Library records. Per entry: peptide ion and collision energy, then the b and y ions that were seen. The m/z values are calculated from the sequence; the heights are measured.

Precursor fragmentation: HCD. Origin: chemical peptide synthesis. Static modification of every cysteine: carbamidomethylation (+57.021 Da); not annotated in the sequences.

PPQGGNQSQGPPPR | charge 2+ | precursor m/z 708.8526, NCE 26
175.119 2 y_1+
272.172 2 y_2+
323.171 6 b_3+
369.224 2 y_3+
466.277 6 y_4+
523.299 9 y_5+
611.800 14 y_12++
651.357 5 y_6+
660.326 100 y_13++
738.389 7 y_7+
866.448 4 y_8+
894.406 3 b_9+
951.428 3 b_10+
1037.512 3 y_10+
1094.534 19 y_11+
1222.592 7 y_12+
1319.645 5 y_13+

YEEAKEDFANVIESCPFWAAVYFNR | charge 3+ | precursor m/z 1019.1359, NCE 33
175.119 10 y_1+
289.162 7 y_2+
293.113 18 b_2+
422.156 8 b_3+
436.230 15 y_3+
493.193 4 b_4+
599.294 40 y_4+
635.822 5 y_10++
648.791 15 b_11++
698.362 16 y_5+
750.330 4 b_6+
769.399 42 y_6+
840.436 51 y_7+
865.357 6 b_7+
1012.426 5 b_8+
1026.516 34 y_8+
1083.463 13 b_9+
1173.584 13 y_9+
1197.506 25 b_10+
1270.637 100 y_10+
1296.574 21 b_11+
1409.658 4 b_12+
1430.667 14 y_11+
1517.699 18 y_12+
1538.701 4 b_13+
1646.742 14 y_13+
1759.826 5 y_14+

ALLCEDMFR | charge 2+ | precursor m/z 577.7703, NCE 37
175.119 29 y_1+
185.128 56 b_2+
298.213 5 b_3+
322.187 9 y_2+
429.168 7 y_6++
453.228 42 y_3+
568.255 30 y_4+
697.297 44 y_5+
857.328 100 y_6+
970.412 62 y_7+

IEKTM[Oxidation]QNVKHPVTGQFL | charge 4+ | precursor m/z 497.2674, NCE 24
132.102 46 y_1+
243.134 7 b_2+
279.170 18 y_2+
371.229 1 b_3+
374.189 1 b_6++
431.210 2 b_7++
474.590 3 b_12+++
480.745 2 b_8++
508.273 5 b_13+++
527.280 7 b_14+++
565.298 2 y_5+
569.966 100 b_15+++
581.979 2 y_15+++
613.322 18 b_10++
618.989 20 b_16+++
619.312 24 b_5+
624.993 2 y_16+++
711.382 16 b_12++
761.906 1 b_13++
790.417 10 b_14++
854.446 60 b_15++
861.413 1 b_7+

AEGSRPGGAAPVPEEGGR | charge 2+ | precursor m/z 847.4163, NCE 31
175.119 10 y_1+
289.162 30 y_3+
418.204 23 y_4+
501.242 29 b_5+
597.299 10 y_13++
644.300 18 y_6+
747.376 100 y_16++
783.374 17 b_9+
840.421 29 y_8+
854.411 11 b_10+
911.458 10 y_9+
1039.517 8 y_11+
1050.533 34 b_12+
1193.591 50 y_13+
1405.671 17 b_15+

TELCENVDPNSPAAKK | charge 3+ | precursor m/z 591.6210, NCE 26
147.113 2 y_1+
231.098 50 b_2+
257.671 2 y_5++
275.208 2 y_2+
301.187 1 y_6++
344.182 8 b_3+
346.245 1 y_3+
406.735 47 y_8++
464.248 7 y_9++
504.212 4 b_4+
513.783 2 y_10++
514.335 8 y_5+
570.804 5 y_11++
601.367 6 y_6+
633.255 3 b_5+
635.325 12 y_12++
715.341 44 y_13++
747.298 9 b_6+
771.883 100 y_14++
812.462 41 y_8+
836.404 7 y_15++
846.366 4 b_7+
927.489 14 y_9+
961.393 6 b_8+
1026.558 2 y_10+
1140.601 2 y_11+
1269.643 2 y_12+

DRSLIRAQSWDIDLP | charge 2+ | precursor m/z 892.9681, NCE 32
116.071 4 y_1+
272.135 2 b_2+
607.325 6 b_10++
664.839 52 b_11++
721.381 19 b_12++
778.894 100 b_13++
835.436 26 b_14++
835.455 26 y_14++

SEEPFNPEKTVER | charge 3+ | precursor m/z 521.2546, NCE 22
175.119 1 y_1+
217.082 40 b_2+
304.162 1 y_2+
316.690 1 y_5++
346.124 16 b_3+
403.230 1 y_3+
429.738 5 y_7++
486.759 4 y_8++
504.278 2 y_4+
560.293 4 y_9++
608.820 100 y_10++
632.373 1 y_5+
673.341 75 y_11++
704.289 1 b_6+
737.862 2 y_12++
858.468 2 y_7+

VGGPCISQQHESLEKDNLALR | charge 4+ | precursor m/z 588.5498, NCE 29
157.097 22 b_2+
175.119 6 y_1+
214.119 10 b_3+
288.203 3 y_2+
311.171 2 b_4+
359.240 15 y_3+
415.248 5 y_7++
471.202 2 b_5+
472.324 6 y_4+
475.588 4 y_12+++
536.311 4 y_9++
560.960 5 y_14+++
579.828 16 y_10++
584.286 11 b_6+
586.367 13 y_5+
589.971 64 y_15+++
627.666 36 y_16+++
644.349 13 y_11++
681.009 47 y_17+++
701.394 16 y_6+
712.878 21 y_12++
713.360 100 y_18+++
726.360 2 b_20+++
732.367 37 y_19+++
751.374 88 y_20+++
776.908 12 y_13++
829.489 7 y_7+
840.937 10 y_14++
884.453 85 y_15++
940.995 31 y_16++
958.532 6 y_8+
1021.010 14 y_17++
1069.537 2 y_18++
1158.648 4 y_10+
1287.690 2 y_11+

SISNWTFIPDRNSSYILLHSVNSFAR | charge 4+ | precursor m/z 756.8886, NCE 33
175.119 16 y_1+
201.123 48 b_2+
246.156 2 y_2+
288.155 7 b_3+
393.224 3 y_3+
402.198 3 b_4+
459.233 54 y_8++
480.257 5 y_4+
515.775 8 y_9++
572.317 7 y_10++
588.278 5 b_5+
594.299 19 y_5+
621.999 3 y_16+++
628.859 2 y_11++
689.325 2 b_6+
692.692 15 y_18+++
693.368 44 y_6+
730.387 7 y_19+++
779.410 7 y_20+++
780.400 100 y_7+
797.423 3 y_14++
813.092 13 y_21+++
875.119 5 y_22+++
913.133 2 y_23+++
917.459 83 y_8+
932.495 8 y_16++
942.144 5 y_24+++
949.478 3 b_8+
1030.543 35 y_9+
1038.535 26 y_18++
1046.531 11 b_9+
1095.077 8 y_19++
1143.627 16 y_10+
1168.611 9 y_20++
1219.135 9 y_21++
1256.711 3 y_11+
1312.174 2 y_22++
1419.774 4 y_12+
1707.881 3 y_15+

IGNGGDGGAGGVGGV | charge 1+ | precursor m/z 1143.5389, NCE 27
232.129 6 y_3+
285.156 8 b_3+
331.198 6 y_4+
342.177 16 b_4+
388.219 8 y_5+
399.199 32 b_5+
445.241 20 y_6+
514.226 25 b_6+
516.278 20 y_7+
571.247 13 b_7+
573.299 24 y_8+
628.269 28 b_8+
630.321 57 y_9+
699.306 36 b_9+
745.348 13 y_10+
756.327 19 b_10+
802.369 15 y_11+
813.349 33 b_11+
859.390 30 y_12+
912.417 100 b_12+
969.438 24 b_13+
973.433 24 y_13+
1026.460 19 b_14+
1030.455 21 y_14+

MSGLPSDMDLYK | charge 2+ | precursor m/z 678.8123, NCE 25
147.113 2 y_1+
219.080 10 b_2+
276.101 26 b_3+
310.176 1 y_2+
389.185 16 b_4+
423.260 1 y_3+
484.723 16 y_8++
541.265 2 y_9++
784.355 2 y_6+
871.387 3 y_7+
968.439 100 y_8+
1081.523 2 y_9+
1138.545 9 y_10+
1225.577 6 y_11+